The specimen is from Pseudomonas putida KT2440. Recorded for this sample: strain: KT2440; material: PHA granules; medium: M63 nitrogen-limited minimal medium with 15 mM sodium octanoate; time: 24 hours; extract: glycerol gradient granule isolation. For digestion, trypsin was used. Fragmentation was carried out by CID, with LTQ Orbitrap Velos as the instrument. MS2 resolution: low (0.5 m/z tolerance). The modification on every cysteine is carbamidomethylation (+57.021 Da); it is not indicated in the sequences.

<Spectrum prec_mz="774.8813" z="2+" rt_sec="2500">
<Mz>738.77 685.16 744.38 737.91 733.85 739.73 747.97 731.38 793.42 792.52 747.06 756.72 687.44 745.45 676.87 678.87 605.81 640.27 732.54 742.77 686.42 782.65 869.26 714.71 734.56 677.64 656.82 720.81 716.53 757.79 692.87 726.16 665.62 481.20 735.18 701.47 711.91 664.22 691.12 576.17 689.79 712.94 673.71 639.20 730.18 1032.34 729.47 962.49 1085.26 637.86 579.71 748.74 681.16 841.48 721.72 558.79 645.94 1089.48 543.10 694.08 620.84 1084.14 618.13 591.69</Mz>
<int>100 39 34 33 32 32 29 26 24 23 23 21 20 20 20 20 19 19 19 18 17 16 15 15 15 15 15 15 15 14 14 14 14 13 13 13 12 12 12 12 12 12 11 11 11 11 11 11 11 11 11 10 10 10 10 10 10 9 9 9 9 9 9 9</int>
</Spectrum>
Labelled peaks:
y7: 685.16
b11 or y10: 1032.34
y11: 1089.48
Peptide call: SSALTGAM(ox)EPAAALSR, probable
Modifications: oxidation on M8 | Elemental formula: C63H109N19O24S | Calculated monoisotopic mass: 1547.7614 Da | Mass error: -8.6 ppm | Matched intensity: 5% | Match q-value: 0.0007 | Protein: Outer membrane ferripyoverdine receptor FpvA, TonB-dependent (fpvA, Q88F81) | Species: Pseudomonas putida | Precursor neutral mass: 1547.748 Da | Order not fixed by the main ion series: S1-T5, G6-E9, P10-R16